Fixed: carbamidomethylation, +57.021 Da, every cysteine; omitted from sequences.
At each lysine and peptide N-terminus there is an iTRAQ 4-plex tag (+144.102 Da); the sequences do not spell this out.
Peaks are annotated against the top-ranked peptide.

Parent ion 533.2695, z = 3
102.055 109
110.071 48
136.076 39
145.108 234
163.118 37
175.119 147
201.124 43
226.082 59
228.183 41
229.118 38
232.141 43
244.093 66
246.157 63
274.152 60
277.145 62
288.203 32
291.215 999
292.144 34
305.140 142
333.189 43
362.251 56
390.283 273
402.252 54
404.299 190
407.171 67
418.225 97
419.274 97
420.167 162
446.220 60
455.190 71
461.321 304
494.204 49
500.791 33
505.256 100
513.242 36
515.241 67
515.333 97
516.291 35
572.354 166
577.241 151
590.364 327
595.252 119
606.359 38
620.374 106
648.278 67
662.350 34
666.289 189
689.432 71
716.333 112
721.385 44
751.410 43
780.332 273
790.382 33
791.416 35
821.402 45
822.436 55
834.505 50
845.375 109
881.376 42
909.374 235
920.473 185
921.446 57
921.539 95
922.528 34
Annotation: 102.055 = imm(E) | 145.108 = cleaved tag | 201.124 = int EV-CO | 226.082 = int NE-H2O | 229.118 = int EV | 244.093 = int NE | 291.215 = y1 | 292.144 = b1 | 390.283 = y2 | 407.171 = b2 | 461.321 = y3 | 494.204 = b3 | 572.354 = y4-H2O | 577.241 = b4-H2O | 590.364 = y4 | 595.252 = b4 | 648.278 = b5-H2O | 666.289 = b5 | 689.432 = y5 | 716.333 = b6-CH4SO | 780.332 = b6 | 845.375 = b7-CH4SO | 881.376 = a7 | 909.374 = b7
Best hit: M[Oxidation]DSTANEVEAVK - 0.99
Mods: oxidation on M1; Chemical formula: C60[13C]6H112N16[15N]2O25S; Theoretical neutral mass: 1596.7909 Da; Intensity explained: 60%; Cleavages seen: 11 of 11; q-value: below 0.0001; Measured neutral mass: 1596.787 Da; Order taken from the database: none

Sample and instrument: The sample was taken from Mus musculus. Recorded for this sample: material: sperm; itraq mix: Cmtm4 knockout and wild type. Digestion was done with trypsin. Mass spectrometer used: Q Exactive.